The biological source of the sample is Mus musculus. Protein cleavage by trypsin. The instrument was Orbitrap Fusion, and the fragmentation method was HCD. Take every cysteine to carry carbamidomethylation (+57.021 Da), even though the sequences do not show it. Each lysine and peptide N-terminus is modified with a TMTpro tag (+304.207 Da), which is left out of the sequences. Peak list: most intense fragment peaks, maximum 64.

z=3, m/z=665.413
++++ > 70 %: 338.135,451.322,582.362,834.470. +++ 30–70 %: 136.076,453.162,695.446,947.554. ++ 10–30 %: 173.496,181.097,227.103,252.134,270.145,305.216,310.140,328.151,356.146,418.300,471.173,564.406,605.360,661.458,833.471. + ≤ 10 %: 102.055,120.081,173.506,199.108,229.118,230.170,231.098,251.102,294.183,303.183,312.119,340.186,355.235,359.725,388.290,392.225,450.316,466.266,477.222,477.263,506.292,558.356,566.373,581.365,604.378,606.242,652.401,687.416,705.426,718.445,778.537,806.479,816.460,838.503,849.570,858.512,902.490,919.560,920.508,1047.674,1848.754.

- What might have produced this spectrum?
  LWTEIPTAITIK
Probability: 0.99

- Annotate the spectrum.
  Imm-E: 102.055
PTA-H2O internal: 252.134
PTA internal: 270.145
whole tag: 305.216
EIP internal: 340.186
b(1): 418.300
y(1): 451.322
y(2): 564.406
b(2): 604.378
b(3)-H2O: 687.416
b(3): 705.426
y(4): 778.537
a(4): 806.479
b(4)-H2O: 816.460
b(4): 834.470
y(5): 849.570
a(5): 919.560
b(5): 947.554
y(7): 1047.674